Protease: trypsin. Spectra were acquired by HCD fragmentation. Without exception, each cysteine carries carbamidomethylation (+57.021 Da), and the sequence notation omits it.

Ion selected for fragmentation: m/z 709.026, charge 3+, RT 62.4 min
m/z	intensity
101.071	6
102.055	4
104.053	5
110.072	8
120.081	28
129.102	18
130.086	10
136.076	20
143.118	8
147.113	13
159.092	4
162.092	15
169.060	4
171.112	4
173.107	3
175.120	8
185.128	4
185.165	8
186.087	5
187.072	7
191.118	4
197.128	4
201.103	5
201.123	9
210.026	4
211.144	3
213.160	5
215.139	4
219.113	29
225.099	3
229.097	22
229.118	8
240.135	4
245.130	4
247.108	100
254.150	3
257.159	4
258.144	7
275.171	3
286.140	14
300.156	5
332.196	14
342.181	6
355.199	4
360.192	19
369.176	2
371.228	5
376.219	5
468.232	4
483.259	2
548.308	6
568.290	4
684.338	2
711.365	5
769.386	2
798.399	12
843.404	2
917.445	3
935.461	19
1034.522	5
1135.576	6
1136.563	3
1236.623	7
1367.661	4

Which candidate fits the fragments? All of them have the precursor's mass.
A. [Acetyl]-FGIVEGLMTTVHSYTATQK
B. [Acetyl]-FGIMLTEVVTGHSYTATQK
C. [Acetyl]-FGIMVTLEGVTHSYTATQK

The answer is A.

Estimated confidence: 99%
Fragment ions: 247.108 = b2, 219.113 = a2, 120.081 = Imm-F, 229.097 = b2-H2O, 136.076 = Imm-Y, 360.192 = b3, 935.461 = y8, 129.102 = y1-H2O, 162.092 = a1, 332.196 = a3, 286.140 = internal VEG, 147.113 = y1, 798.399 = y7, 130.086 = y1-NH3, 201.123 = internal TV, 229.118 = internal VE, 110.072 = Imm-H, 185.165 = internal IV-CO, 143.118 = internal GI-CO, 258.144 = y2-NH3, 1236.623 = y11, 187.072 = internal EG, 101.071 = Imm-Q, 548.308 = y5, 1135.576 = y10, 342.181 = b3-H2O, 711.365 = y6, 300.156 = internal EGL, 1034.522 = y9, 376.219 = y3, 213.160 = internal IV, 104.053 = Imm-M, 1367.661 = y12, 245.130 = internal LM, 468.232 = y8^2, 257.159 = y2-H2O, 568.290 = y10^2, 102.055 = Imm-E, 169.060 = internal EG-H2O, 171.112 = internal GI, 917.445 = y8-H2O, 225.099 = internal HS, 275.171 = y2, 769.386 = y14^2, 684.338 = y12^2